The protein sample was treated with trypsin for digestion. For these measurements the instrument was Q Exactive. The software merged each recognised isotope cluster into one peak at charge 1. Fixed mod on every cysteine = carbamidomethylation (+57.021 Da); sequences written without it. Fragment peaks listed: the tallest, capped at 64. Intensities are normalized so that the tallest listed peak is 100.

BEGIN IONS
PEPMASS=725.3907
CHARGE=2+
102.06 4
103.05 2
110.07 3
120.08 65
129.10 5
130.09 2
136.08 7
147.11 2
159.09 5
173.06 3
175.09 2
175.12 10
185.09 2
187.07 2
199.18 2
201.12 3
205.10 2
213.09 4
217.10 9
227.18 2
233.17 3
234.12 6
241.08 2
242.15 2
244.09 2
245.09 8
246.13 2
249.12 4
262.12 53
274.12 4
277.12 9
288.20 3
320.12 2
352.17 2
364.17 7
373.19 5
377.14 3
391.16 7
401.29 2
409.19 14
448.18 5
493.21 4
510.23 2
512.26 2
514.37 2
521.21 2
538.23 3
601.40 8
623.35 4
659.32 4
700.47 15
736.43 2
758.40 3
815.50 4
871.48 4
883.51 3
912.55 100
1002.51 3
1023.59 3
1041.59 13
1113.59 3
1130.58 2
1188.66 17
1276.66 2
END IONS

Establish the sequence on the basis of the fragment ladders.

Charge 2+ and m/z 725.3907 put the neutral mass of the precursor at 1448.767 Da.

Reading from the C-terminal end, the y series starts at water plus a proton (19.018):
y1 175.12: +156.10 = R
y2 288.20: +113.08 = L/I
y3 401.29: +113.09 = L/I
y4 514.37: +113.08 = L/I
y5 601.40: +87.03 = S
y6 700.47: +99.07 = V
y7 815.50: +115.03 = D
y8 912.55: +97.05 = P
y9 1041.59: +129.04 = E
y10 1188.66: +147.07 = F
What remains between the final y ion and the whole peptide (MH+)? 261.11 = a gap (could be F + N, in either order)

b ions, from the N-terminus, starting at a proton (1.007):
b2 262.12: +261.11 = a gap (could be F + N, in either order)
b3 409.19: +147.07 = F
b4 538.23: +129.04 = E

From these steps alone: <gap 261.11>FEPDVSLLLR. Each L may be isoleucine.

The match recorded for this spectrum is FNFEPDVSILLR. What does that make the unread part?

FN weighs 261.111, for the gap of 261.11.
Peptide mass: 1448.766 Da (calculated).

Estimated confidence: 99%
Assignments: 102.06: E immonium, 120.08: F immonium, 175.12: y1, 185.09: internal PD-CO, 199.18: internal IL-CO, 201.12: internal SI, 213.09: internal PD, 227.18: internal IL, 234.12: a2, 245.09: b2-NH3, 249.12: internal FE-CO, 262.12: b2, 277.12: internal FE, 288.20: y2, 391.16: internal NFE, 401.29: y3, 409.19: b3, 510.23: a4, 514.37: y4, 521.21: b4-NH3, 538.23: b4, 601.40: y5, 700.47: y6, 815.50: y7, 912.55: y8, 1023.59: y9-H2O, 1041.59: y9, 1188.66: y10